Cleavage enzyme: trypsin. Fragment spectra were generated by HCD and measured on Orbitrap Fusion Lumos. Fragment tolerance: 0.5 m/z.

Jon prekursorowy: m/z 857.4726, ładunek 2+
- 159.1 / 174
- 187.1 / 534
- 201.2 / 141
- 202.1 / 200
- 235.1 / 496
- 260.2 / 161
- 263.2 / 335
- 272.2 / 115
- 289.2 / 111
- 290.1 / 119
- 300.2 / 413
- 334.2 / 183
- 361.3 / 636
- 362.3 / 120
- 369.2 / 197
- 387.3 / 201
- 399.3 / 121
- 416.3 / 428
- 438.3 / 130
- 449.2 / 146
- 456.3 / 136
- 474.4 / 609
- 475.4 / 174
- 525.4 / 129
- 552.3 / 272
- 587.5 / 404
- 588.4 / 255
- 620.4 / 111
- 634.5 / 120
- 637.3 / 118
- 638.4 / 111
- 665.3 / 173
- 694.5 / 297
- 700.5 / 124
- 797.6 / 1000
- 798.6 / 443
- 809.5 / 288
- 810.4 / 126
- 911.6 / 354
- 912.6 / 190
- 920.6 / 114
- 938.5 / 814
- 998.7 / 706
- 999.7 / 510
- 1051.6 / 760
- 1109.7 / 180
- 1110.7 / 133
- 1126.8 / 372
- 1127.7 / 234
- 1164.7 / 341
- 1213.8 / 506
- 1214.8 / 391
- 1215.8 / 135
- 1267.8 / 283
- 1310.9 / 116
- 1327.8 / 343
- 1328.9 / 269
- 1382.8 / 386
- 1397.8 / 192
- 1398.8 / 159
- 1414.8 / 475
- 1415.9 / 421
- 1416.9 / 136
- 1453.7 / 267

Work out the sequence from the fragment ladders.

The precursor's neutral mass is 1712.931 Da, given m/z 857.4726 and charge 2+.

y ladder from the C-terminus, baseline water + proton = 19.018:
y2 260.2: +241.2 = tentatively K/Q + L/I, order unknown
y3 361.3: +101.1 = T
y4 474.4: +113.1 = L/I
y5 587.5: +113.1 = L/I
y6 700.5: +113.0 = L/I
y7 797.6: +97.1 = P
y8 911.6: +114.0 = N
y9 998.7: +87.1 = S
y10 1126.8: +128.1 = K/Q
y11 1213.8: +87.0 = S
y12 1327.8: +114.0 = N
y13 1414.8: +87.0 = S
Last y -> MH+ (whole peptide): 299.1 = tentatively L/I + W, order unknown

b series, N-terminal residue first, counted from a proton (1.007):
b ion 187.1: +186.1 = tentatively W, or A + D, or E + G, or S + V, order unknown
b ion 300.2: +113.1 = L/I
b ion 387.3: +87.1 = S

What the steps support is [186.1]LSNS(K/Q)SNPLLLT[241.2]; they leave the rest open. L = Leu or Ile.

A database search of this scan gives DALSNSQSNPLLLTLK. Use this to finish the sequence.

DA accounts for the 186.1 gap (calc. 186.064).
LK accounts for the 241.2 gap (calc. 241.179).
The whole peptide comes to 1712.931 Da, against 1712.931 measured.

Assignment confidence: 99%
Fragment matches:
159.1,a2+
187.1,b2+
260.2,y2+
272.2,a3+
300.2,b3+
361.3,y3+
362.3,y3+ isotope
369.2,b4-H2O+
387.3,b4+
456.3,y8++ or y4-H2O+
474.4,y4+
475.4,y4+ isotope
587.5,y5+
700.5,y6+
797.6,y7+
798.6,y7+ isotope
911.6,y8+
912.6,y8+ isotope
998.7,y9+
999.7,y9+ isotope
1109.7,y10-NH3+ or b11-H2O+
1126.8,y10+
1127.7,y10+ isotope
1213.8,y11+
1214.8,y11+ isotope
1310.9,y12-NH3+
1327.8,y12+
1328.9,y12+ isotope
1397.8,y13-NH3+
1398.8,y13-NH3+ isotope
1414.8,y13+
1415.9,y13+ isotope